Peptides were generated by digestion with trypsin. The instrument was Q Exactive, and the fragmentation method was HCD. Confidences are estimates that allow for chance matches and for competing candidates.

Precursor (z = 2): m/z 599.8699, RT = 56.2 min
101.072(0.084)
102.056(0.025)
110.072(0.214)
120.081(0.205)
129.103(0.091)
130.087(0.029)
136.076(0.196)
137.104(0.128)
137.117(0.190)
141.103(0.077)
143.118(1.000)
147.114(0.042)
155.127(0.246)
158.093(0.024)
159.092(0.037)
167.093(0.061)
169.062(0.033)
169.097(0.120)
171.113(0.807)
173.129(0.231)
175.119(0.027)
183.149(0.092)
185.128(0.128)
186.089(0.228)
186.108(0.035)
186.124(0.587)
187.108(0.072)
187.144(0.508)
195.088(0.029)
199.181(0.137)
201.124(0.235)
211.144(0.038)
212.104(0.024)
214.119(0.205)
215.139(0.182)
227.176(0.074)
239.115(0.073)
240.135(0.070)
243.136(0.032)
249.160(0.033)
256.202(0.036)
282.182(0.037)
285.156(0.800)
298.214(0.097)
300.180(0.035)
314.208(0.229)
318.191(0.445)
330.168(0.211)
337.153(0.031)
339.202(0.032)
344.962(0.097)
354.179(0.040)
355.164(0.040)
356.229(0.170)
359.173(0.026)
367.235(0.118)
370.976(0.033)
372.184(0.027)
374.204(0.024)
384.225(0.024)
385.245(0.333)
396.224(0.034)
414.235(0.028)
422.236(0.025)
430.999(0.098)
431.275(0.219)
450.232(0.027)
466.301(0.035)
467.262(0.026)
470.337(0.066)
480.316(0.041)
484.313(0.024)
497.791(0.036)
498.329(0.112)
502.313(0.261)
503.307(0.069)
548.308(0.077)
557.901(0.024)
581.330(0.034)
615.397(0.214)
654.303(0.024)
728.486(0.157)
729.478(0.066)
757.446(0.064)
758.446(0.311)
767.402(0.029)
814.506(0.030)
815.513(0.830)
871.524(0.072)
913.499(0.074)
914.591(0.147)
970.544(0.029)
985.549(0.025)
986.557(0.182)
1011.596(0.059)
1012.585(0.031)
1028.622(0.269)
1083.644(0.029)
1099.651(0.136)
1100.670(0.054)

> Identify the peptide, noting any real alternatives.
VANVSLLALYK[Label:13C(6)15N(2)], probability 0.99

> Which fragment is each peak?
155.127 [y1], 318.191 [y2], 431.275 [y3], 502.313 [y4], 615.397 [y5], 728.486 [y6], 815.513 [y7], 1028.622 [y9], 171.113 [b2], 285.156 [b3], 384.225 [b4], 137.117 [y1-18], 300.180 [y2-18], 356.229 [y6-17^2], 1011.596 [y9-17], 143.118 [a2], 158.093 [AN-28 internal], 169.097 [VS-18 internal], 173.129 [SL-28 internal], 185.128 [LA internal], 186.089 [AN internal], 186.124 [NV-28 internal], 187.108 [VS internal], 199.181 [LL-28 internal], 201.124 [SL internal], 214.119 [NV internal], 227.176 [LL internal], 298.214 [LLA internal], 314.208 [SLL internal], 385.245 [SLLA internal], 414.235 [NVSL internal], 136.076 [immonium Y]